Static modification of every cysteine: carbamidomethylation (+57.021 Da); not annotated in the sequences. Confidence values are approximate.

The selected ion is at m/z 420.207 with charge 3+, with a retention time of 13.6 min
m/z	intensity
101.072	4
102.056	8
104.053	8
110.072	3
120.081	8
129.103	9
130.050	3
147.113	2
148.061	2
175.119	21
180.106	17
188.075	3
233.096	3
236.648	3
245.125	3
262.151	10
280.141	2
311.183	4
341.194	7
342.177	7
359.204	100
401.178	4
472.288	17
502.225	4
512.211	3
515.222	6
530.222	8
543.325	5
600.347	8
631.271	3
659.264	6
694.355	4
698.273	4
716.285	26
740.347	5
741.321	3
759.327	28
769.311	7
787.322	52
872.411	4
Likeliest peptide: ERDEEGALPSR [confident]
Mods: none
Chemical formula: C50H83N17O21
Cleavages seen: 8 of 10
From protein: Uncharacterized protein LOC116287130 isoform X1 (LOC116287130, A0A6P8HAV6)
Residues: 205-215
Observed mass: 1257.599 Da
What each peak is: 102.056: a1, 175.119: y1, 180.106: y3(2+), 236.648: y4(2+), 245.125: y2-17, 262.151: y2, 341.194: y3-18, 342.177: y3-17, 359.204: y3, 401.178: b3, 472.288: y4, 502.225: a4, 512.211: b4-18, 530.222: b4, 543.325: y5, 600.347: y6, 631.271: a5, 659.264: b5, 698.273: b6-18, 716.285: b6, 759.327: a7, 769.311: b7-18, 787.322: b7

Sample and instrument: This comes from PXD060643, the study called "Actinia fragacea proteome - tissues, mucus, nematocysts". This sample is of Actinia fragacea origin. Conditions of this sample: extract: SDT buffer protein extract, trypsin digest. The proteins had been digested by trypsin. Acquired on Q Exactive HF with HCD.